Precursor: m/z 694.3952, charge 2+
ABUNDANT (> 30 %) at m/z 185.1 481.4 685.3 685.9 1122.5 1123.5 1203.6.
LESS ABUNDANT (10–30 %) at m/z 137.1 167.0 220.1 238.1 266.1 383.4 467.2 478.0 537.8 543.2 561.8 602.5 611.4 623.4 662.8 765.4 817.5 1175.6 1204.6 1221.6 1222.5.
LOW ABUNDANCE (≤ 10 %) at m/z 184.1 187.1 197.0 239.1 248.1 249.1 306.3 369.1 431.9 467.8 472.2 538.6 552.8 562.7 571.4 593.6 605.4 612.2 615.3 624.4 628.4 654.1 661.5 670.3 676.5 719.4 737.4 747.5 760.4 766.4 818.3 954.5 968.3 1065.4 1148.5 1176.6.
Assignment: R(+10)VPAHGHPVIER(+10)
Est. probability: 99%
Other possibilities: none close
Modifications: a heavy SILAC label on R1 and a heavy SILAC label on R12
Formula: C48[13C]12H98N14[15N]8O15
Precursor mass error: +0.8 ppm
Backbone bonds with an ion: 9 of 11
From protein: Something about silencing protein 10 (UTP3, Q9NQZ2)
Protein's organism: Homo sapiens
Precursor neutral mass: 1386.776 Da
Order not fixed by the main ion series: P3-A4, I10-E11
Fragment annotation: y1 +R(+10) (185.1), y5 (623.4), y6 +H (760.4), y7 +G (817.5), y8 +H (954.5), y8²⁺ (478.0), y10 +PA (1122.5), y10²⁺ (561.8), y11 +V (1221.6), b2 +R(+10)V (266.1), b5 +PAH (571.4), b6 +G (628.4), b7 +H (765.4), b7²⁺ (383.4), b8²⁺ +P (431.9), b9²⁺ +V (481.4), b11 +IE (1203.6), y1-H2O (167.0), y5-H2O (605.4), y10-H2O²⁺ (552.8), b2-H2O (248.1), b7-H2O (747.5), a2 (238.1), a7 (737.4), a11 (1175.6), b11²⁺ or y11-H2O²⁺ (602.5), y11²⁺ or b6-NH3 (611.4), precursor-H2O²⁺ (685.3), y5+i (624.4), b7+i (766.4), y7+i (818.3), y10+i (1123.5), y11+i (1222.5)

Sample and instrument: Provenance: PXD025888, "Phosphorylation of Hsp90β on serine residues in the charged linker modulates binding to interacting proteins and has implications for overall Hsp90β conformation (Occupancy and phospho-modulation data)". The sample analysed here came from Homo sapiens. What were the spectra measured on? Orbitrap Fusion. The fragment scans are low resolution (about ±0.5 m/z).